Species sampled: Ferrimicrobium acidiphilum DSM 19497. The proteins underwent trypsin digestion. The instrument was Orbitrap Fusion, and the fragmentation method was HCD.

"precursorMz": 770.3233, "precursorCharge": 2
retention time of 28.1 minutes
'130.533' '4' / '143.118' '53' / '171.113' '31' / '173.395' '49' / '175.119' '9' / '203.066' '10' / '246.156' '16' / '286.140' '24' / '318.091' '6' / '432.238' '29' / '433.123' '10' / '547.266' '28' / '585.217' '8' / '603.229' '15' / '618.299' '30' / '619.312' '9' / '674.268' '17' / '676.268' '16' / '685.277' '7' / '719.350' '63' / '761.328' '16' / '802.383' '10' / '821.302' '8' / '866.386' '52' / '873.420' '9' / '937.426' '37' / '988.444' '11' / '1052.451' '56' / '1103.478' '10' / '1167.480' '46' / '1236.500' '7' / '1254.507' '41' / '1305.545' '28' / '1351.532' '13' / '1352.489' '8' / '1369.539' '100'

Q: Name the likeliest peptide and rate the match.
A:
1. AVDSDDAM(ox)TADWAR (very high)

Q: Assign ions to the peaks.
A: 175.12 (y1); 246.16 (y2); 432.24 (y3); 547.27 (y4); 618.30 (y5); 719.35 (y6); 866.39 (y7); 937.43 (y8); 1052.45 (y9); 1167.48 (y10); 1254.51 (y11); 1369.54 (y12); 685.28 (y12++); 171.11 (b2); 286.14 (b3); 603.23 (b6); 674.27 (b7); 821.30 (b8); 802.38 (y7-CH4SO); 873.42 (y8-CH4SO); 1103.48 (y10-CH4SO); 1236.50 (y11-H2O); 1305.55 (y12-CH4SO); 1351.53 (y12-H2O); 676.27 (y12-H2O++); 585.22 (b6-H2O); 143.12 (a2); 761.33 (p-H2O++); 203.07 (int. DS); 433.12 (int. DSDD)

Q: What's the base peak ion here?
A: The peak at m/z 1369.539 belongs to y12, i.e. the last 12 residues (DSDDAMTADWAR), charge 1+.